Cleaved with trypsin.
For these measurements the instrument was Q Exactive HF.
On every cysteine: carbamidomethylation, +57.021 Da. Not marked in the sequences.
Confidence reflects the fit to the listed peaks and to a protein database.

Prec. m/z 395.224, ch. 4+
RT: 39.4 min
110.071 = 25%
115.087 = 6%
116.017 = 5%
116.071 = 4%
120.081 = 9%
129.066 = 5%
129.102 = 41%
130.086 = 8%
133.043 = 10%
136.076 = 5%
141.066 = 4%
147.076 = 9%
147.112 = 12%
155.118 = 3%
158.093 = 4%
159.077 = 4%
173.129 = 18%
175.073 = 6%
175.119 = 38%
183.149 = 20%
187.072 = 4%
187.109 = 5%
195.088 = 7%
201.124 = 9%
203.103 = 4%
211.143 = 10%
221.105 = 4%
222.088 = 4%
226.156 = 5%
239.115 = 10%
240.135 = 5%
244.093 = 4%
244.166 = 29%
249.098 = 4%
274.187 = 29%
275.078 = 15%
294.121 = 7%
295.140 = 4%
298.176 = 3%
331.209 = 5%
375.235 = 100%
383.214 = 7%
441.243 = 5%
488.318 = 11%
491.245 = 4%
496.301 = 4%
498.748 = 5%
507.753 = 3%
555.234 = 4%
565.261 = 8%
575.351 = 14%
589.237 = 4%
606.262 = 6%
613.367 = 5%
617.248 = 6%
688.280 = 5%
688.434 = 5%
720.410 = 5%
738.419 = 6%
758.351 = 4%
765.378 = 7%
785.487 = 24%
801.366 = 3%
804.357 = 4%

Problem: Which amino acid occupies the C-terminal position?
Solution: Arginine (R).

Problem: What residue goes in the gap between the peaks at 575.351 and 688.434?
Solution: That is a gap of 113.083, so it matches leucine or isoleucine (L/I) (residue mass 113.084).

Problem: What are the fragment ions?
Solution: y1 +R = 175.12; y2 +V = 274.19; y3 +T = 375.24; y4 +I = 488.32; y5 +S = 575.35; y6 +L = 688.43; y7 +P = 785.49; y11 2+ = 613.37; y1-NH3 = 158.09; internal PLS = 298.18; internal PSQK = 441.24; imm(H) = 110.07

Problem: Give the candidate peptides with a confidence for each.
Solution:
  NTHPSQKPLSITVR, probability 99%

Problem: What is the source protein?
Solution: Complement C3 (C3, P01024), residues 412 to 425.